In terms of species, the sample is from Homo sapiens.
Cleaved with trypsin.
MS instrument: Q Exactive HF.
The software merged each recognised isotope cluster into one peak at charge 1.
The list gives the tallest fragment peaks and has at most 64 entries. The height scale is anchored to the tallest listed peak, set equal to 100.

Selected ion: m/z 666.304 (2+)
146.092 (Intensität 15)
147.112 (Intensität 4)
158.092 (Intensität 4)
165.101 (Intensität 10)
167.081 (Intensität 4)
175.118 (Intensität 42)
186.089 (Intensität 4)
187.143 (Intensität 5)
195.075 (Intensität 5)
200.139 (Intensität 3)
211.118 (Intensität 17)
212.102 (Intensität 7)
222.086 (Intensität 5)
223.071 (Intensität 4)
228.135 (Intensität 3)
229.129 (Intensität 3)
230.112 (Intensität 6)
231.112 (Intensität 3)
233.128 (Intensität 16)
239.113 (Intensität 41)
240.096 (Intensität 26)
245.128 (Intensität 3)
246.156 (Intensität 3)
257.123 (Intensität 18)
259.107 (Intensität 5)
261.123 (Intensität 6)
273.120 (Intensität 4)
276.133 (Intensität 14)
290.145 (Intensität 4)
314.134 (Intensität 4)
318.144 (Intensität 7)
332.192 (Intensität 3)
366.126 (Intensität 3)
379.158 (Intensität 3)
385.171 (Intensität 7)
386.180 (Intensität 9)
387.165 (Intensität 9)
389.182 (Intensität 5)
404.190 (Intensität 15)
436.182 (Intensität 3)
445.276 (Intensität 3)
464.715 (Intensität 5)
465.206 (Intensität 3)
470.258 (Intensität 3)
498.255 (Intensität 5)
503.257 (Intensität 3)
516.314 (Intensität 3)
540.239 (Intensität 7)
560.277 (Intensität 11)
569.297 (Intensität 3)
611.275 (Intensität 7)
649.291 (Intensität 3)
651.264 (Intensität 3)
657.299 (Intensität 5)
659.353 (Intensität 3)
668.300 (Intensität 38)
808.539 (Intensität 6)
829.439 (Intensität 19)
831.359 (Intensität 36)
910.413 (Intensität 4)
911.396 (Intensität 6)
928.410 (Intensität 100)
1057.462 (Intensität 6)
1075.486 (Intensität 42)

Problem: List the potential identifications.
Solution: QQFPYGASYDR (firm)

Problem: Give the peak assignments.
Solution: 158.092 = y1-NH3, 175.118 = y1, 229.129 = a2, 233.128 = internal-PY-CO, 239.113 = b2-H2O, 240.096 = b2-NH3, 245.128 = internal-FP, 257.123 = b2, 261.123 = internal-PY, 273.120 = y2-NH3, 276.133 = internal-QF, 290.145 = y2, 318.144 = internal-PYG, 366.126 = internal-SYD, 379.158 = internal-YGAS, 386.180 = b3-H2O, 387.165 = b3-NH3, 389.182 = internal-PYGA, 404.190 = b3, 436.182 = y3-NH3, 464.715 = y8^2, 540.239 = y4, 611.275 = y5, 651.264 = y6-NH3, 657.299 = precursor-H2O^2, 668.300 = y6, 831.359 = y7, 910.413 = y8-H2O, 911.396 = y8-NH3, 928.410 = y8, 1057.462 = y9-H2O, 1075.486 = y9

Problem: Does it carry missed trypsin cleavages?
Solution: Missed cleavages: none.

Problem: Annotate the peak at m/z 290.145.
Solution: The signal at m/z 290.145 corresponds to y2, namely the last 2 residues (DR), charge 1+.

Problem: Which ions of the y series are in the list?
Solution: y1, y2, y4, y5, y6, y7, y8 and y9.